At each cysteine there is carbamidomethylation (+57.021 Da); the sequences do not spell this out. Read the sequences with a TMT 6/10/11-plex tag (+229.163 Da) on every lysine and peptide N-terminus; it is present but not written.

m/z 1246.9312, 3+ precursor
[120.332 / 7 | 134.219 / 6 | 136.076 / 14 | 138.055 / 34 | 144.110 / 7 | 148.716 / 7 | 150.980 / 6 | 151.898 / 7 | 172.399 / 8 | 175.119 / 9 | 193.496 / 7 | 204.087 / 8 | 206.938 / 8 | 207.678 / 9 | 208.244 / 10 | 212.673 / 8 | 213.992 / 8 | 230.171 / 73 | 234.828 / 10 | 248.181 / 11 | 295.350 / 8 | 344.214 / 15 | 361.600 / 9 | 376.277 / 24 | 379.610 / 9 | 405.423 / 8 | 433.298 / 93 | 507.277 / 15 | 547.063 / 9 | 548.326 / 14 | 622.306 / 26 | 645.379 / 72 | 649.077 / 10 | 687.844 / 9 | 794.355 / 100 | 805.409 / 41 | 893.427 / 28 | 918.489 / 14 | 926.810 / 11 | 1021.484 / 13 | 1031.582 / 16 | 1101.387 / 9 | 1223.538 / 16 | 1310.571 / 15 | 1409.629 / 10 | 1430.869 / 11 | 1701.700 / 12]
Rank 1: NYDGDVQSDSVAQGYGSLGMM[+15.9949]TSVLICPDGK
P(correct): 55%
Next best: NYDGDVQSDSVAQGYGSLGM[+15.9949]MTSVLICPDGK (confidence 45%)
Observed mass: 3737.772 Da
Ion assignments, taking the likeliest candidate: y1 = 376.277 | y2 = 433.298 | y3 = 548.326 | y4 = 645.379 | y5 = 805.409 | y6 = 918.489 | y7 = 1031.582 | b1 = 344.214 | b2 = 507.277 | b3 = 622.306 | b5 = 794.355 | b6 = 893.427 | b7 = 1021.484 | b9 = 1223.538 | b10 = 1310.571 | Y immonium = 136.076 | whole tag = 230.171

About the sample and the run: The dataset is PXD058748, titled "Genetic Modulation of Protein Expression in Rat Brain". The analysed material came from Rattus norvegicus. Conditions of this sample: material: whole brain. Protease used: trypsin. These are HCD spectra acquired on Orbitrap Fusion.